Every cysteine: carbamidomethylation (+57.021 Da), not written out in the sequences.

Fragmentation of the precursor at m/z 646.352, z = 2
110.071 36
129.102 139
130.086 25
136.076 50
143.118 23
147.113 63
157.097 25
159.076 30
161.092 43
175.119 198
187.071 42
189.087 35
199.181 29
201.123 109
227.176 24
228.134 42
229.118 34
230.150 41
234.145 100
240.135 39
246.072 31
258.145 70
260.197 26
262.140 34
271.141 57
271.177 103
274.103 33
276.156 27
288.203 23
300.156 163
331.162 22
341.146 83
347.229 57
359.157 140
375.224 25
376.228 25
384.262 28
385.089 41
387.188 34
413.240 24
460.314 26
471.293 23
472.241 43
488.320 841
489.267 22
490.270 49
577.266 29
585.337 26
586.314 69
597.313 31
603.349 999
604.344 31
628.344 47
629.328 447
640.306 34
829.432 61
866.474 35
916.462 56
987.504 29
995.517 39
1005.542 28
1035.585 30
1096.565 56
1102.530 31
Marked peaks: no assignments
Best hit: no peptide assigned
Precursor neutral mass: 1290.689 Da

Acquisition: This one is from Borreliella burgdorferi. Sample conditions: run type: fraction series; strain: B31-5A4; extract: total proteome, high pH reversed-phase fractionation; fraction: fraction 5.